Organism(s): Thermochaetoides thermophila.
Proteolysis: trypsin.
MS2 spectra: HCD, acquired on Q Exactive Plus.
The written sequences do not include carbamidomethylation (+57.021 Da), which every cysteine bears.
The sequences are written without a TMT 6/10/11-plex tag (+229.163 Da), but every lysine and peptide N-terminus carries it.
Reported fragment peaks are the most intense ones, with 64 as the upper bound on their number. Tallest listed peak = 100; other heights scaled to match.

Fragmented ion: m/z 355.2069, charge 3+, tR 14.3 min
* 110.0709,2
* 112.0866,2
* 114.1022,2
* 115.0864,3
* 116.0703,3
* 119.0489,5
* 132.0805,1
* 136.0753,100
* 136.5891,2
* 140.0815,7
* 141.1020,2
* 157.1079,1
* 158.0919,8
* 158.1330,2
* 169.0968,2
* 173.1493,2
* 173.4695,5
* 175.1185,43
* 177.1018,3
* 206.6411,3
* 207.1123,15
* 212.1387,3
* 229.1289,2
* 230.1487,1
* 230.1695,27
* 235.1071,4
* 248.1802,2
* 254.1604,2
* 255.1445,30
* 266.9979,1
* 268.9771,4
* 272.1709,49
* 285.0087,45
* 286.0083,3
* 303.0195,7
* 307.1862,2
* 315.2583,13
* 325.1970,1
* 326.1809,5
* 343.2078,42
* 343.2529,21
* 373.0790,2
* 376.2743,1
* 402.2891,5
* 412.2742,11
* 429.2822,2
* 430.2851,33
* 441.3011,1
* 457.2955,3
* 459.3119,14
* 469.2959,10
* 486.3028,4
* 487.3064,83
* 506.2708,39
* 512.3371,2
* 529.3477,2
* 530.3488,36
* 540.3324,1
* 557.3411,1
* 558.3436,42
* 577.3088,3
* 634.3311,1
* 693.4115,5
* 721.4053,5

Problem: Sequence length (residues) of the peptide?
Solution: Its length is 8 residues.

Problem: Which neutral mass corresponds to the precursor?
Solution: Evaluating 3 × (m/z − 1.00728) gives 1062.599 Da.

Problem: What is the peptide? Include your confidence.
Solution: LSGAYAPR
Posterior probability: 0.99
Also possible: none

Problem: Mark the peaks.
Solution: 112.0866 (imm R-NH3) | 136.0753 (imm Y) | 136.5891 (y2++) | 141.1020 (internal-AP-CO) | 157.1079 (y1-H2O) | 158.0919 (y1-NH3) | 169.0968 (internal-AP) | 175.1185 (y1) | 207.1123 (internal-AY-CO) | 230.1695 (whole tag) | 235.1071 (internal-AY) | 254.1604 (y2-H2O) | 255.1445 (y2-NH3) | 272.1709 (y2) | 315.2583 (a1) | 325.1970 (y3-H2O) | 326.1809 (y3-NH3) | 343.2078 (y3) | 343.2529 (b1) | 402.2891 (a2) | 412.2742 (b2-H2O) | 430.2851 (b2) | 459.3119 (a3) | 469.2959 (b3-H2O) | 487.3064 (b3) | 506.2708 (y4) | 530.3488 (a4) | 540.3324 (b4-H2O) | 558.3436 (b4) | 577.3088 (y5) | 634.3311 (y6) | 693.4115 (a5) | 721.4053 (b5)

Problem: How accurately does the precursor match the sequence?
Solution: The theoretical m/z is 355.2081, which gives an error of -3.4 ppm.